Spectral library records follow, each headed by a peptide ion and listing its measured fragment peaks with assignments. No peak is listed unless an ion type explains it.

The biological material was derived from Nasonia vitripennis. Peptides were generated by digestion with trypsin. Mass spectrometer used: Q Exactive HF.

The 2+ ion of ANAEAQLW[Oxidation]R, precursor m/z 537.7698
84.045;2 E-H2O immonium
86.097;21 L/I immonium
87.056;3 N immonium
102.055;8 E immonium
158.092;20 a2
169.061;28 b2-NH3
173.091;8 int(AE-CO)
175.119;34 y1
186.087;100 b2
200.103;5 int(AQ)
201.085;12 int(AE)
240.096;9 b3-NH3
257.124;27 b3
272.122;2 int(AEA)
315.129;3 int(NAE)
360.165;5 y2-NH3
369.139;17 b4-NH3
377.191;14 y2
386.168;5 b4
440.177;2 b5-NH3
473.249;5 y3-NH3
490.277;23 y3
600.325;2 y4-H2O
601.306;5 y4-NH3
618.334;27 y4
672.347;7 y5-NH3
689.371;84 y5
800.400;3 y6-H2O
818.413;45 y6
889.451;52 y7
Confidence: strong